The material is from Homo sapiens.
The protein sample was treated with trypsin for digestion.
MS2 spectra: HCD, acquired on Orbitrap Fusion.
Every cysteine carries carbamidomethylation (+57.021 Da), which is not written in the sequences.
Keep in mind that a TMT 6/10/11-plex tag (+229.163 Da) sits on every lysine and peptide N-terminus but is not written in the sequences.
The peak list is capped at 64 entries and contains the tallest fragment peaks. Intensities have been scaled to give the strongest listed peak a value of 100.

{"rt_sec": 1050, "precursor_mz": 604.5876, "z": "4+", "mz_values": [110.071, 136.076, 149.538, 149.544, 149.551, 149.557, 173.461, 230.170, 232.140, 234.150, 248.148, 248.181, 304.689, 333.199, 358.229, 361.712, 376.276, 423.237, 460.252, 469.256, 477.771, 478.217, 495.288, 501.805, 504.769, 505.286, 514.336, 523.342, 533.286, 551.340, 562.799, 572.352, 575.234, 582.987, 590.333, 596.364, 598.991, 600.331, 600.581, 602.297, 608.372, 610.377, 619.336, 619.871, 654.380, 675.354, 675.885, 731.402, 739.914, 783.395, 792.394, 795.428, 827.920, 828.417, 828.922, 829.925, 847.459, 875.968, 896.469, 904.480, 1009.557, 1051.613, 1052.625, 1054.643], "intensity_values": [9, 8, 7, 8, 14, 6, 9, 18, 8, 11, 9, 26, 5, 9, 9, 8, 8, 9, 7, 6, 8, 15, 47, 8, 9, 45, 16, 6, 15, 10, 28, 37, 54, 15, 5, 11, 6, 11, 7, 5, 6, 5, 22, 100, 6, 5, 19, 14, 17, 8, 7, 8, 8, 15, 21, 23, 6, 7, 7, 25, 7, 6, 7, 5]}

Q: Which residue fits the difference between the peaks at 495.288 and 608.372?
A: Observed 113.084, residue mass 113.084, matched to leucine or isoleucine (L/I).

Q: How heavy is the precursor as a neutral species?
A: It comes to 2414.321 Da, via (m/z − 1.00728) × 4.

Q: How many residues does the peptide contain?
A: Peptide length = 17 residues.

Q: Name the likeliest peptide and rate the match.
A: QHLGGSQQLLN[Deamidated]YKQEGR, 90%

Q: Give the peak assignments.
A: H immonium (110.071) | Y immonium (136.076) | tag ion (230.170) | y_2 (232.140) | b_2²⁺ (248.148) | b_3²⁺ (304.689) | b_4²⁺ (333.199) | b_1 (358.229) | b_5²⁺ (361.712) | b_7-H2O²⁺ (460.252) | b_7²⁺ (469.256) | b_2 (495.288) | y_6²⁺ (505.286) | b_8²⁺ (533.286) | y_7²⁺ (562.799) | precursor-NH3⁴⁺ (600.331) | precursor-NH3⁴⁺ iso1 (600.581) | b_3 (608.372) | y_8²⁺ (619.336) | y_9²⁺ (675.885) | y_10-NH3²⁺ (731.402) | y_10²⁺ (739.914) | y_11-NH3²⁺ (795.428) | y_12²⁺ (847.459) | y_13²⁺ (875.968) | y_14²⁺ (904.480) | y_6 (1009.557)

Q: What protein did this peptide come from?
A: Semenogelin-2 (SEMG2, Q02383), residues 98 to 114.

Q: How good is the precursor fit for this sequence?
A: The deviation from the calculated m/z of 604.5841 is +5.8 ppm.

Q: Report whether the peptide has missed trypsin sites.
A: Missed cleavages: 1; C-terminal to K13.